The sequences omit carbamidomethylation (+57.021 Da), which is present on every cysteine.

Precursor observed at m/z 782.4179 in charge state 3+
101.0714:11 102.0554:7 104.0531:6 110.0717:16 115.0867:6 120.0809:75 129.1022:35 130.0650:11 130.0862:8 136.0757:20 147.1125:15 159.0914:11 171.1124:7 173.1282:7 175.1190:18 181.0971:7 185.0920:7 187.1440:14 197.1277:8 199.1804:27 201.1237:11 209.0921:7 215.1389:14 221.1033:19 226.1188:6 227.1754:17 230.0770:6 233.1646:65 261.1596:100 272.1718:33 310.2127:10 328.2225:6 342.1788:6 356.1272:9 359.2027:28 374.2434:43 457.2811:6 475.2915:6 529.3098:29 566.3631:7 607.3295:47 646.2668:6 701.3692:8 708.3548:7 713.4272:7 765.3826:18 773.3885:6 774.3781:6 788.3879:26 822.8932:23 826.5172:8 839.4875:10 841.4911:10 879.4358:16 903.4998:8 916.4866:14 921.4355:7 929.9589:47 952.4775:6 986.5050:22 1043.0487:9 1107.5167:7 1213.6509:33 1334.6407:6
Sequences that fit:
  IFLITLDNSDPSLKSGN[Deamidated]GIPSR | 99%
PTMs: deamidation on N17
Precursor mass error: +1.9 ppm
Protein match: Ubiquitin conjugation factor E4 A (UBE4A, Q14139)
Location: 91-112
Measured neutral mass: 2344.232 Da
Residues the ladder does not order: I1-F2, S9-D10, P11-L13, S15-N17, G18-I19, P20-S21
Fragment annotation:
120.08  immonium F
171.11  internal GI
173.13  internal SL-28
175.12  y1
185.09  internal PS
187.14  internal IT-28
197.13  internal IT-18
199.18  internal LI-28
201.12  internal SL
215.14  internal IT
227.18  internal LI
230.08  internal DN
233.16  a2
261.16  b2
310.21  internal LIT-18
328.22  internal LIT
342.18  y3-17
359.20  y3
374.24  b3
475.29  internal FLIT
529.31  y5
607.33  y12^2
708.35  y14^2
765.38  y15^2
788.39  y8
822.89  y16^2
879.44  y17^2
916.49  y9
929.96  y18^2
986.51  y19^2
1043.05  y20^2
1213.65  y12

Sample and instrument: The sample was prepared from Homo sapiens. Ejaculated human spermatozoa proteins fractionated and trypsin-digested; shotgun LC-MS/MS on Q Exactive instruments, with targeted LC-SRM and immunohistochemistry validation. Cleaved with trypsin. Precursor fragmentation: HCD.